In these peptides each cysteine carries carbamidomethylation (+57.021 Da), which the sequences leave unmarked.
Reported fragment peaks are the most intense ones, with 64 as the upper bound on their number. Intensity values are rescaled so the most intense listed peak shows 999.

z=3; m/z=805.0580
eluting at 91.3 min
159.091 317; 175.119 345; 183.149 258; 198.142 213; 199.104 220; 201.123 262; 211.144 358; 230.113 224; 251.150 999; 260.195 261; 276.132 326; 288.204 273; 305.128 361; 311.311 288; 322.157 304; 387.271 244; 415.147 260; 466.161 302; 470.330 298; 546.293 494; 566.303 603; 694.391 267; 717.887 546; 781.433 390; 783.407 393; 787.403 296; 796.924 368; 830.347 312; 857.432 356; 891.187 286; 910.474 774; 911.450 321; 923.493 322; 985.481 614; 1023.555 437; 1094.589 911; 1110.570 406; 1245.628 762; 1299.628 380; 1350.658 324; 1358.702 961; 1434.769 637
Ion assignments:
175.119  y1
230.113  a2
288.204  y2
387.271  y3
415.147  b4-NH3
717.887  y14++
781.433  y7
783.407  y15++
830.347  b8-H2O
910.474  y8
1023.555  y9
1094.589  y10
1434.769  y14
Proposed peptide: QESSSSLEMPSGVALEEGAHVLR - 0.90
Theoretical neutral mass: 2412.1591 Da | Error: -2.9 ppm | From protein: Trafficking protein particle complex subunit 10 (TRAPPC10, P48553) | Position in protein: 706-728 | Protein's organism: Homo sapiens | Order not fixed by the main ion series: Q1-E8, P10-V13, E17-H20

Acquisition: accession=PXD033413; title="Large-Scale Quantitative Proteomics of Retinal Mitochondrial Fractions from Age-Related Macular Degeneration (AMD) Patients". Origin (species): Homo sapiens. Enzyme: trypsin. Tandem mass spectra were obtained on Orbitrap Fusion Lumos.